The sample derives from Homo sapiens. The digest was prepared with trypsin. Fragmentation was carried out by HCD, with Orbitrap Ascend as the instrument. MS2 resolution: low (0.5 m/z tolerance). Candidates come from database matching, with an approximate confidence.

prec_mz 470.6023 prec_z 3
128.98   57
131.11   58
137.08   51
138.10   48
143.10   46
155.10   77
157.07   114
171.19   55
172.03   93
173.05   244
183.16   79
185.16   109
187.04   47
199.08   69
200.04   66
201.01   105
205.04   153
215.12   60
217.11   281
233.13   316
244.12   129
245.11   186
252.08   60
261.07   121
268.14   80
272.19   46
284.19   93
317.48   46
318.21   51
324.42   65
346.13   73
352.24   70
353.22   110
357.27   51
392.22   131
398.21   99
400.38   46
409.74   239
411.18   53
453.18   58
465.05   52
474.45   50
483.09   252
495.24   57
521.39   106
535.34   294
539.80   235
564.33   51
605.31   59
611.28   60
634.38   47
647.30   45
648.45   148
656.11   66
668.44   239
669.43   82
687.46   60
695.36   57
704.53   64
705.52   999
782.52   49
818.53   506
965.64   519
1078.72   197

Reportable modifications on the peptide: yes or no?
Yes. To be listed: a heavy SILAC label on R12.

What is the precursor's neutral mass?
A neutral mass of 1408.785 Da follows from (m/z − 1.00728) × 3.

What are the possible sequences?
* VTMLFLGLHNVR[Label:13C(6)15N(4)] | high, 99%

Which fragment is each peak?
705.52 y6 or b6, 965.64 y8, 818.53 y7, 535.34 y4, 409.74 y7^2, 539.80 y9^2, 1078.72 y9, 648.45 y5, 353.22 y6^2 or b6^2, 185.16 y1, 398.21 y3, 284.19 y2, 183.16 b2-18, 656.11 y11^2

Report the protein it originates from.
Aspartate--tRNA ligase, cytoplasmic (DARS1, P14868), residues 476 to 487.

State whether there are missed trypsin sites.
None present.